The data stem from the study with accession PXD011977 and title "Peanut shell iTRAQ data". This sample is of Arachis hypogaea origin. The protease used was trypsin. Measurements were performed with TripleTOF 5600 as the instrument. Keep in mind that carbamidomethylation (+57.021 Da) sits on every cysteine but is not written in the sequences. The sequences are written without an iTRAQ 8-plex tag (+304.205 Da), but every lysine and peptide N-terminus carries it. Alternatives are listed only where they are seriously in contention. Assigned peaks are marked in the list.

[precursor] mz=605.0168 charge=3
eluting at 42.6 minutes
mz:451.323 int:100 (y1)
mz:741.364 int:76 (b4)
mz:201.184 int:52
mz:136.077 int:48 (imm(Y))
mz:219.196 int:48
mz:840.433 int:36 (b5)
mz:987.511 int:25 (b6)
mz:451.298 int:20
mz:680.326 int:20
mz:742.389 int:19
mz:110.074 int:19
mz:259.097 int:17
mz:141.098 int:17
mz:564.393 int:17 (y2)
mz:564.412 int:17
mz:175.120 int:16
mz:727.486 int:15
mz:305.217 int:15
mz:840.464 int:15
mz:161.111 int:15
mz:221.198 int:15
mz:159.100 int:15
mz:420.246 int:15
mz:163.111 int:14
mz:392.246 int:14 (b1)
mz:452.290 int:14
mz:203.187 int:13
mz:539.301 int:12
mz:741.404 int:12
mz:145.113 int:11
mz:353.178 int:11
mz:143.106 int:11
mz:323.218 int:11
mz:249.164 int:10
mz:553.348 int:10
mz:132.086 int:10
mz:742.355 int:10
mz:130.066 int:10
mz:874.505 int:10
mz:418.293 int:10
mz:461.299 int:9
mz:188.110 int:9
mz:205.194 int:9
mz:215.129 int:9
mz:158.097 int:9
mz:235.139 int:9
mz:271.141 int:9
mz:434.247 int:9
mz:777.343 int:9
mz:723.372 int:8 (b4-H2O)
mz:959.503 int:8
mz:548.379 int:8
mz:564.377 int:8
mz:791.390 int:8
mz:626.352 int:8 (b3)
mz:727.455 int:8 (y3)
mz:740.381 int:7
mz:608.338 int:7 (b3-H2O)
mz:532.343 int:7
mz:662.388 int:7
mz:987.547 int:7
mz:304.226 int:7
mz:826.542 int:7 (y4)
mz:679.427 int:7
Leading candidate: SFSDVFVYIK, 99%
PTMs: only the fixed ones; Share of listed intensity explained: 34%; Bonds covered: 8 of 9; Residues the ladder does not order: F2-S3